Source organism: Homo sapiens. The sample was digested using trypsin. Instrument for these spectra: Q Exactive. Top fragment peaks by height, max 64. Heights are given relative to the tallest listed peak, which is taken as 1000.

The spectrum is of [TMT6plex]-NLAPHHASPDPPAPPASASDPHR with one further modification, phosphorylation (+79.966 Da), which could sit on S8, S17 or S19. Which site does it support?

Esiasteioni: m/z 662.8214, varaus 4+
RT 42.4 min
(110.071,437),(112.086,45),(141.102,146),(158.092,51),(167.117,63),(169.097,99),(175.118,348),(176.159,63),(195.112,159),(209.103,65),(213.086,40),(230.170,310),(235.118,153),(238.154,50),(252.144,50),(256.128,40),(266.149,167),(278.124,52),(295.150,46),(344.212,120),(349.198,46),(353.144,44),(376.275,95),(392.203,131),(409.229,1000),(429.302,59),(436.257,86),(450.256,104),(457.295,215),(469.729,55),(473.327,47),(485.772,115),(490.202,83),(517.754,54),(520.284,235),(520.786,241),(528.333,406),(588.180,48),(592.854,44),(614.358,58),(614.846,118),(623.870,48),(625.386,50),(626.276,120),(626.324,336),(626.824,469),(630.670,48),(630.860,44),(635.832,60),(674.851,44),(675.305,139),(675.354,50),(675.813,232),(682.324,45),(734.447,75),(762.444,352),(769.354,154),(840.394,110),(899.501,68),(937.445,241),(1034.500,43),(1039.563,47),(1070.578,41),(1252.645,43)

Ion(s) y7 at 769.354, y8 at 840.394 and y9 at 937.445: match for S8, no match for S17. Looking at y7 at 769.354, y8 at 840.394 and y9 at 937.445, the match is with S8, not with S19. S8 is the modified position, so the peptide reads [TMT6plex]-NLAPHHAS[Phospho]PDPPAPPASASDPHR.

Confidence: 0.99
Labelled peaks: immonium H = 110.07, immonium R-NH3 = 112.09, AP-CO internal = 141.10, y1-NH3 = 158.09, PP-CO internal = 167.12, AP internal = 169.10, y1 = 175.12, PP internal = 195.11, HA internal = 209.10, PD internal = 213.09, cleaved tag = 230.17, PH internal = 235.12, PAS internal = 256.13, PPA internal = 266.15, y2-NH3 = 295.15, b1 = 344.21, y3-NH3 = 392.20, y3 = 409.23, a2 = 429.30, b6++ = 450.26, b2 = 457.30, b7++ = 485.77, y10++ = 517.75, b8-H3PO4++ = 520.28, b8-H3PO4++ isotope = 520.79, b3 = 528.33, b4 = 625.39, b10-H3PO4++ = 626.32, b10-H3PO4++ isotope = 626.82, b11-H3PO4++ = 674.85, b10++ = 675.31, b11-H3PO4++ isotope = 675.35, y6 = 682.32, a5 = 734.45, b5 = 762.44, y7 = 769.35, y8 = 840.39, b6 = 899.50, y9 = 937.45, y10 = 1034.50, b8-H3PO4 = 1039.56